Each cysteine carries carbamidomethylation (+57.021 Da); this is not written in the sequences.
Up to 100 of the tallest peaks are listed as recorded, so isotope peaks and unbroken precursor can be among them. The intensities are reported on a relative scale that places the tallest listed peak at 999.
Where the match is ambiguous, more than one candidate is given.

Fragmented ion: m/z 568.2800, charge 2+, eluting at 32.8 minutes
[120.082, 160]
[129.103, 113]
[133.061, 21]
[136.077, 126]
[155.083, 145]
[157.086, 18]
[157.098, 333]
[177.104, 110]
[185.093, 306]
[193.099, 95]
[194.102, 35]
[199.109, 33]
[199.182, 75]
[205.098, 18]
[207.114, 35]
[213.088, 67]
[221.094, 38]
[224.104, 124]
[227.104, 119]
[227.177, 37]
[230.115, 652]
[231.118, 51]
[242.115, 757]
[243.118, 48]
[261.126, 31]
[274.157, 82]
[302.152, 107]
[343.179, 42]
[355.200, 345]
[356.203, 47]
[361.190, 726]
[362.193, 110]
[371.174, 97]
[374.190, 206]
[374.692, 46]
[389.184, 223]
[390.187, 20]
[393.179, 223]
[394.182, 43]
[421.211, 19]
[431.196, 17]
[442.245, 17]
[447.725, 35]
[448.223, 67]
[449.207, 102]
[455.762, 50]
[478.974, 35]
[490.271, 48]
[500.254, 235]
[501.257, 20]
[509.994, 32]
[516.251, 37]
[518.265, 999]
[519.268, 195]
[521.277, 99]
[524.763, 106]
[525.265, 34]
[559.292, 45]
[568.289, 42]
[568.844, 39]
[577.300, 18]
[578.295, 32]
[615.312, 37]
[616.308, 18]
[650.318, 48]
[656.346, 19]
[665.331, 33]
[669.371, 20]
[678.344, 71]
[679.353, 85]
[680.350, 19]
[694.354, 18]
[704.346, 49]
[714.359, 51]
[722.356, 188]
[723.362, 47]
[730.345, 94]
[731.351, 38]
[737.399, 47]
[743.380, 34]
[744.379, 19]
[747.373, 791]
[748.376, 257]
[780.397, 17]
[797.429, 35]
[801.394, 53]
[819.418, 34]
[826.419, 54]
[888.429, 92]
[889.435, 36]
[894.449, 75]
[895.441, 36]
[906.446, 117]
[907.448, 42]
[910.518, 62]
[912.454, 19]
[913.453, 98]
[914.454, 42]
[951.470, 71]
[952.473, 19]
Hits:
1. SPGFPEKYPN | 0.99
Modifications: none | Mass error: +9.6 ppm | Share of listed intensity explained: 78% | Cleavages seen: 9 of 9 | Source protein: Neuropilin-1 (NRP1, O14786) | Location: 160-169
Fragment ions: int. PEKY 518.265; y6 747.373; b3 242.115; a4 361.190; y2 230.115; int. PEK 355.200; a2 157.098; b2 185.093; y6 isotope 748.376; b4 389.184; y3 393.179; y6++ 374.190; int. PEKY isotope 519.268; imm(F) 120.082; int. PG 155.083; imm(Y) 136.077; b3-H2O 224.104; int. PE 227.104; b8 906.446; int. GF-CO 177.104; a4 isotope 362.193; int. PGF 302.152; y9++ 524.763; y4 521.277; b4-H2O 371.174; y6-NH3 730.345; b8-H2O 888.429; y7 894.449; y8 951.470; y2-NH3 213.088; y2 isotope 231.118; b3 isotope 243.118; y5 650.318; int. PEK isotope 356.203; y6++ isotope 374.692; y3 isotope 394.182; b8 isotope 907.448; y6-NH3 isotope 731.351; y9-NH3++ 516.251; b8-H2O isotope 889.435; y7++ 447.725; y9++ isotope 525.265; b7 743.380; int. PE-CO 199.109; int. YP 261.126; y1 133.061; b4 isotope 390.187; int. PGFPEK 656.346; int. EKY 421.211; y8 isotope 952.473; b7 isotope 744.379; int. GF 205.098; int. GFPE 431.196

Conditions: Derived from Homo sapiens. Fragmentation method: HCD.